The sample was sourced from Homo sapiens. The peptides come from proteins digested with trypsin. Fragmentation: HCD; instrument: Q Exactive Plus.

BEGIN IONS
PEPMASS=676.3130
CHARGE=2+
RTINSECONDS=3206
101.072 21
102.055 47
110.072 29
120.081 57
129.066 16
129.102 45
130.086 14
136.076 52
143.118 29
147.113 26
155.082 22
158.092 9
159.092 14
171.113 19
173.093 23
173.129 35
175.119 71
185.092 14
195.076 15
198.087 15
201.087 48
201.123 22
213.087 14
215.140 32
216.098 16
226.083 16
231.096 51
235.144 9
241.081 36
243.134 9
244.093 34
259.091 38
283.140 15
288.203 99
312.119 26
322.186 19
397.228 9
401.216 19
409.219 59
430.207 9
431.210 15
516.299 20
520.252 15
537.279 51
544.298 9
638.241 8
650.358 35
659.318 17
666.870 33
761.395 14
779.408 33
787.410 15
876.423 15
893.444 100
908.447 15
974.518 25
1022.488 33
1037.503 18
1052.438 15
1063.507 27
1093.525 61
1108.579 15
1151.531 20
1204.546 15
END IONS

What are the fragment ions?
| m/z | ion |
|---|---|
| 101.072 | imm Q |
| 102.055 | a1 |
| 120.081 | imm F |
| 158.092 | y1-NH3 |
| 173.093 | internal EA-CO |
| 175.119 | y1 |
| 198.087 | internal QS-H2O |
| 201.087 | internal EA |
| 215.140 | internal T[+27.9949]L-CO |
| 216.098 | internal QS |
| 226.083 | internal EN-H2O |
| 231.096 | a2 |
| 241.081 | b2-H2O |
| 243.134 | internal T[+27.9949]L |
| 244.093 | internal EN |
| 259.091 | b2 |
| 312.119 | b3-H2O |
| 322.186 | y2 |
| 409.219 | y3 |
| 520.252 | y4-NH3 |
| 537.279 | y4 |
| 650.358 | y5 |
| 761.395 | y6-H2O |
| 779.408 | y6 |
| 876.423 | y7-NH3 |
| 893.444 | y7 |
| 1022.488 | y8 |
| 1093.525 | y9 |
| 1204.546 | y10-H2O |

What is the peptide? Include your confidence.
{"EEAENT[+27.9949]LQSFR": "probable"}

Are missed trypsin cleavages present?
Zero missed sites.

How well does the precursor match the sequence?
By calculation the m/z is 676.3099, which means an error of +4.6 ppm.

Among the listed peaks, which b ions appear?
b2.

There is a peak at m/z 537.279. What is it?
m/z 537.279 represents y4, namely the last 4 residues (QSFR), charge 1+.